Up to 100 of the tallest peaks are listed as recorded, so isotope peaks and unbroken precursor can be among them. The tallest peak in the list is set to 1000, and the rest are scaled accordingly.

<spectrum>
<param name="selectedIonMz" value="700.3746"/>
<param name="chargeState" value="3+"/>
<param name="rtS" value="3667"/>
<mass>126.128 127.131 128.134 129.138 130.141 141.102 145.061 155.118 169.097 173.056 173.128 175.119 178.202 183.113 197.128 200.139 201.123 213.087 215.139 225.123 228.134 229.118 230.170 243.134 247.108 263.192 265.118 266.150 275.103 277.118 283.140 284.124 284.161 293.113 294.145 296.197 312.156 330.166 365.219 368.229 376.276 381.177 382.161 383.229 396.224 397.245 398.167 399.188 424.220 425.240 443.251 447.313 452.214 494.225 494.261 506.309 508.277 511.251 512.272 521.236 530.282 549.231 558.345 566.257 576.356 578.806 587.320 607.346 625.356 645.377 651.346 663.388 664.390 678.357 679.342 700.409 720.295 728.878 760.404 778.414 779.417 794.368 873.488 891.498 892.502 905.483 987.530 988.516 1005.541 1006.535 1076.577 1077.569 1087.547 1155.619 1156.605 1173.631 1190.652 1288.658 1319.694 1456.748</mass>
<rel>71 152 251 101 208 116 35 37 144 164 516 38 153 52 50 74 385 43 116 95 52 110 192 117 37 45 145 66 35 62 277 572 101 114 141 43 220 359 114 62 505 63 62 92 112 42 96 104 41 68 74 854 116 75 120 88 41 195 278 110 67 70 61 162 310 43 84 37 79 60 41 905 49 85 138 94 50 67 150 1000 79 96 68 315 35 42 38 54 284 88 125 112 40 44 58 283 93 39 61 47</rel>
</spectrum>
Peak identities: y1 (376.276), y2 (447.313), y3 (576.356), y4 (663.388), y5 (778.414), y6 (891.498), y7 (1005.541), y8 (1076.577), y9 (1173.631), y9++ (587.320), y10 (1288.658), y12 (1456.748), y12++ (728.878), b2 (201.123), b3 (330.166), b4 (443.251), b5 (530.282), y3-H2O (558.345), y4-H2O (645.377), y5-H2O (760.404), y6-H2O (873.488), y7-H2O (987.530), y7-NH3 (988.516), y9-H2O (1155.619), y9-NH3 (1156.605), y9-NH3++ (578.806), b2-H2O (183.113), b3-H2O (312.156), b4-H2O (425.240), b5-H2O (512.272), b6-H2O (625.356), a2 (173.128), int. PA-CO (141.102), int. PA (169.097), int. NL-CO (200.139), int. DP (213.087), int. EL-CO (215.139), int. EL-H2O (225.123), int. NL (228.134), int. VE (229.118), int. EL (243.134), int. PAN (283.140), int. PAD (284.124), int. PADP (381.177), int. PANL (396.224), int. DPAN (398.167), int. PADPA (452.214), int. PANLD (511.251), int. PADPAN (566.257), whole tag (230.170), reporter ion (126.128), reporter ion (127.131), reporter ion (128.134), reporter ion (129.138), reporter ion (130.141), y4 M+1 (664.390), y5 M+1 (779.417), y6 M+1 (892.502)
Best candidate: TVELSIPADPANLDSEAK(+229.16) - confident
Theoretical neutral mass: 2098.0997 Da
Mass error: +1.1 ppm
Bonds covered: 15 of 17
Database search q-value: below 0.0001
From protein: Acetyl-CoA carboxylase 1 (Acaca, Q5SWU9)
Protein positions: 1991-2008
Protein's organism: Mus musculus
Neutral mass: 2098.102 Da

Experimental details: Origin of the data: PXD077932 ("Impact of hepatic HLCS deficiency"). Biological source: Mus musculus. Sample conditions: run type: fraction series; material: liver; genotype: Hlcs floxed; time: 24 h fasted; tmt mix: eGFP-injected control and iCre-injected Hlcs liver knockout; fraction: 23. Enzymatic digestion was performed using trypsin. Acquisition: HCD on Orbitrap Fusion Lumos.